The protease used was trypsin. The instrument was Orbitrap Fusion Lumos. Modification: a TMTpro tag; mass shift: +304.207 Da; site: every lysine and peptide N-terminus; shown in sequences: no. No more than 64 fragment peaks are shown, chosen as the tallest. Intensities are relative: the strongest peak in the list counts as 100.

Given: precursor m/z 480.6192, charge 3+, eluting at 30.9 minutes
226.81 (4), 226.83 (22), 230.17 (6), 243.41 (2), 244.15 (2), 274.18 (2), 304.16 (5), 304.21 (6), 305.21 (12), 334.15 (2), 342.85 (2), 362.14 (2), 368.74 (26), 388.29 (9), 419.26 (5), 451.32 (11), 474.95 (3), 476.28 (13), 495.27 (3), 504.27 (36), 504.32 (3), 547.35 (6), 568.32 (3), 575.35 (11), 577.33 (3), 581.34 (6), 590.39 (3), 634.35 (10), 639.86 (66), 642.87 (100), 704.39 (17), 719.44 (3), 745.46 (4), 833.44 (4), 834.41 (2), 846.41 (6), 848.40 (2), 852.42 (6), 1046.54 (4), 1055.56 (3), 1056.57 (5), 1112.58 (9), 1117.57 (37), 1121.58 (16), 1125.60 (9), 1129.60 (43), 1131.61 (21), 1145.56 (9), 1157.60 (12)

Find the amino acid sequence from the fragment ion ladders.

The precursor's neutral mass is 1438.836 Da, given m/z 480.6192 and charge 3+.

Here is the b series, read from the N-terminus and starting from a proton (1.007):
b1 419.26: +418.25 = N with the terminal +304.21
b2 476.28: +57.02 = G
b3 575.35: +99.07 = V
b4 704.39: +129.04 = E
b5 833.44: +129.05 = E
Gap from the last b ion to MH+ - H2O: 588.39 = a gap that fits K(+304.21) + R (order open)

The steps fix NGVEE<gap 588.39>, where a mass stands for residues that they leave open.

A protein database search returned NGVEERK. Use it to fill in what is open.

588.39 = RK(tmtpro) (calculated 588.403)
The peptide's calculated mass is 1438.839 Da.

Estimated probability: 99%
Ion assignments: 304.21 y2^2 | 305.21 tag ion | 368.74 y3^2 | 419.26 b1 | 451.32 y1 | 474.95 prec-NH3^3 | 476.28 b2 | 495.27 b6^2 | 547.35 a3 | 575.35 b3 | 590.39 y2-NH3 | 704.39 b4 | 719.44 y3-NH3 | 833.44 b5